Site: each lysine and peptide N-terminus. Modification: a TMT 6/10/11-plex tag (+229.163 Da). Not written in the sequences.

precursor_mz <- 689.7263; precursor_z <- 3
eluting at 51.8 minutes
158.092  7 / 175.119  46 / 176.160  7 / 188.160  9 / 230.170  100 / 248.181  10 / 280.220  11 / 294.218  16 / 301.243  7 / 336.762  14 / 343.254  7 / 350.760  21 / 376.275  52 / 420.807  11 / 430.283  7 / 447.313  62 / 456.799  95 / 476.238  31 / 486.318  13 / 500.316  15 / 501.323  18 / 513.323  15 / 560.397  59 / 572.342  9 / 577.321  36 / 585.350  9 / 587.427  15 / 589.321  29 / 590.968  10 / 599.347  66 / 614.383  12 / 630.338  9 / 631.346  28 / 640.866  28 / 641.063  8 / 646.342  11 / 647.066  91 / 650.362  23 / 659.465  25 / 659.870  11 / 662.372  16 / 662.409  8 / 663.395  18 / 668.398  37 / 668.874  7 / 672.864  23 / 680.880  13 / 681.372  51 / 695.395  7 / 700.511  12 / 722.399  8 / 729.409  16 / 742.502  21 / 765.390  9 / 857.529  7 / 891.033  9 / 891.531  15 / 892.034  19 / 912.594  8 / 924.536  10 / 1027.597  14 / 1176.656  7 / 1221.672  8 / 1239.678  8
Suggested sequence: KLPDSM[Oxidation]DM[Oxidation]VLAK
ID confidence: 99%
Modifications: oxidation on M6 and oxidation on M8; Calculated monoisotopic mass: 2066.1724 Da; Matched intensity: 41%; Organism: Equus caballus; Residues whose order the peaks leave open: P3-D4, M6-D7
Assigned peaks: 230.170 intact tag; 456.799 b4(2+); 447.313 y2; 560.397 y3; 376.275 y1; 668.398 parent-64(3+); 631.346 b7(2+); 659.465 y4; 350.760 b2(2+); 742.502 y5-64; 294.218 b1(2+); 587.427 b1; 500.316 b5(2+); 700.511 b2; 912.594 b4; 430.283 y2-17; 857.529 y6-64

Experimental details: Sample organism: Equus caballus. Sample details: strain: Warmblood; material: gluteus medius muscle; mixed groups: myofibrillar myopathy and control horses in one TMT10 set; extract: RIPA buffer protein extract, tryptic peptides. The protein sample was treated with trypsin for digestion. These spectra were measured on Q Exactive HF.